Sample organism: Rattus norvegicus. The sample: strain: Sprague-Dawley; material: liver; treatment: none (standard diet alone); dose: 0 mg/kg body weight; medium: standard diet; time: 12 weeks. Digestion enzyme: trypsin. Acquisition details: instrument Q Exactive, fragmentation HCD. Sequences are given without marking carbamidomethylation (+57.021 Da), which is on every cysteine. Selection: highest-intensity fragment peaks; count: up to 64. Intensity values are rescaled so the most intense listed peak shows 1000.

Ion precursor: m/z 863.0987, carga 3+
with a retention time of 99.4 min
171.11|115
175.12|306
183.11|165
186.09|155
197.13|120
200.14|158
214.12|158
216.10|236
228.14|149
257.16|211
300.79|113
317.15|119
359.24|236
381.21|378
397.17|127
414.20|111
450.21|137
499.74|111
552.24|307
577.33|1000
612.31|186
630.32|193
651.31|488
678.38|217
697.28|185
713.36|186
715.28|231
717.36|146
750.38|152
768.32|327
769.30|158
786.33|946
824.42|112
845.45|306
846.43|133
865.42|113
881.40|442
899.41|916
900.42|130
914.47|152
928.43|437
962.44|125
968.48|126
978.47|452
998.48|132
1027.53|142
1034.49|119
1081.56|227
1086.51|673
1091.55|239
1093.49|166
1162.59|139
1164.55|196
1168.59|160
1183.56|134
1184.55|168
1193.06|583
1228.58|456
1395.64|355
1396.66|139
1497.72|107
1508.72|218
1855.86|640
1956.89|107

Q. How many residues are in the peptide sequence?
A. 24 amino acid residues.

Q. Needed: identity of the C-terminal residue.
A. R = arginine.

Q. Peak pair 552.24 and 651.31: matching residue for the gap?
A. The residue matching the gap of 99.07 is valine (V), residue mass 99.07.

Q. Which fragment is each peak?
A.
m/z 175.12: y1
m/z 552.24: y4
m/z 651.31: y5
m/z 750.38: y6
m/z 978.47: y8
m/z 1091.55: y9
m/z 1162.59: y10
m/z 824.42: b8
m/z 968.48: b10
m/z 1081.56: b11
m/z 1168.59: b12
m/z 713.36: b14^2
m/z 914.47: y8-64

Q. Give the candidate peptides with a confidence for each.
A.
- LN(+0.98)GRPVGEGSLSQEALNNVVTM(+15.99)ER: 90%

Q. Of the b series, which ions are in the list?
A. b8, b10, b11, b12 and b14.

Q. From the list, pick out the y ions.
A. y1, y4, y5, y6, y8, y9 and y10.

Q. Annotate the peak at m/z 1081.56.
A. You are looking at b11 at m/z 1081.56, which corresponds to the first 11 residues (LNGRPVGEGSL), charge 1+.

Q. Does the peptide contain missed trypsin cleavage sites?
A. No.